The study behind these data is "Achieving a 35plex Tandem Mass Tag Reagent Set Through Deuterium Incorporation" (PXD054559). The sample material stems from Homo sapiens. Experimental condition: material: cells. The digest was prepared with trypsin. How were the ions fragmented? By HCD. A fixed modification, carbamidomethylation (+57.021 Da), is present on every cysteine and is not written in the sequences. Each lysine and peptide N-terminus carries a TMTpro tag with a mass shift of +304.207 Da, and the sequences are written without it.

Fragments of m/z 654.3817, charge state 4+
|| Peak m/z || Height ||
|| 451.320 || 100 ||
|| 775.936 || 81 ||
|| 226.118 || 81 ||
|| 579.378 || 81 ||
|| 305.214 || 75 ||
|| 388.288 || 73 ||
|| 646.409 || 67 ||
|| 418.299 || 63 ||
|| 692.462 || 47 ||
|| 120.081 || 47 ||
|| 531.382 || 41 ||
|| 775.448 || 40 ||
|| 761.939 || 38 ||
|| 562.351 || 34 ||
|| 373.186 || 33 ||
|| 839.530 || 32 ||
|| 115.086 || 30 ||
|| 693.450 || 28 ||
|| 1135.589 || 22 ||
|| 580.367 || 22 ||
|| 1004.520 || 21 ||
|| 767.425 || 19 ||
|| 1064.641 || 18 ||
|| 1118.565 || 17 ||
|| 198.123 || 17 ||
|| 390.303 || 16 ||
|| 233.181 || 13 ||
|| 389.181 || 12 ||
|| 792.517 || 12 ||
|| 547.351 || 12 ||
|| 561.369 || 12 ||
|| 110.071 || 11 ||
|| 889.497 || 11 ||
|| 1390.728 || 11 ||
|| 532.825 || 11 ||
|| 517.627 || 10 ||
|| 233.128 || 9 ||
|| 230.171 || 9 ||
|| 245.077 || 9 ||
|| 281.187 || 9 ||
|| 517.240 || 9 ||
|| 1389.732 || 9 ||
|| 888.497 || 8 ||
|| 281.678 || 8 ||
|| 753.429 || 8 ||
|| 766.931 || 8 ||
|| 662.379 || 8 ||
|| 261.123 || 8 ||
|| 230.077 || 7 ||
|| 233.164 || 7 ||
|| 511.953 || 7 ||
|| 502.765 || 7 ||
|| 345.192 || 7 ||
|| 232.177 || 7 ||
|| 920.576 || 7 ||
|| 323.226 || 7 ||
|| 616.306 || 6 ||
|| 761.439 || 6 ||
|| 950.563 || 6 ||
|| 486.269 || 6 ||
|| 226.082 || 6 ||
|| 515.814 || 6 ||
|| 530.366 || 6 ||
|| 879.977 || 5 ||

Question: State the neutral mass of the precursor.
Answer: The expression (m/z − 1.00728) × 4 evaluates to 2613.498 Da.

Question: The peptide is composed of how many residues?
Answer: The peptide is 14 residues long.

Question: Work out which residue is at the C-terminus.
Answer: Lysine [K].

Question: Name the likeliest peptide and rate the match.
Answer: ILDENDNKPQFLQK (99%)

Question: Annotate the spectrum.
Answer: y(1) 451.320; b(8)²⁺ 775.936; internal-PQ 226.118; y(2) 579.378; whole tag 305.214; b(3) 646.409; b(1) 418.299; y(3) 692.462; imm. F 120.081; b(2) 531.382; b(4) 775.448; y(2)-NH3 562.351; internal-PQF 373.186; y(4) 839.530; b(6) 1004.520; b(8)-NH3²⁺ 767.425; y(6) 1064.641; b(7) 1118.565; internal-PQ-CO 198.123; a(1) 390.303; internal-NK 547.351; y(2)-H2O 561.369; b(5) 889.497; y(6)²⁺ 532.825; internal-DE 245.077; b(10)²⁺ 888.497; y(2)-NH3²⁺ 281.678; b(8)-H2O²⁺ 766.931; internal-DNK 662.379; internal-ND 230.077; y(5)-NH3 950.563; internal-PQFL 486.269; b(10)-NH3²⁺ 879.977

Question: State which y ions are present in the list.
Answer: y1, y2, y3, y4 and y6.

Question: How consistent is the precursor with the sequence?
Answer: We calculate m/z 654.3810, so the error is +1.1 ppm.

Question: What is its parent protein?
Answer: Protocadherin Fat 1 (FAT1, Q14517), residues 1235 to 1248.

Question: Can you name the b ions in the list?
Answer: b1, b2, b3, b4, b5, b6, b7, b8 and b10.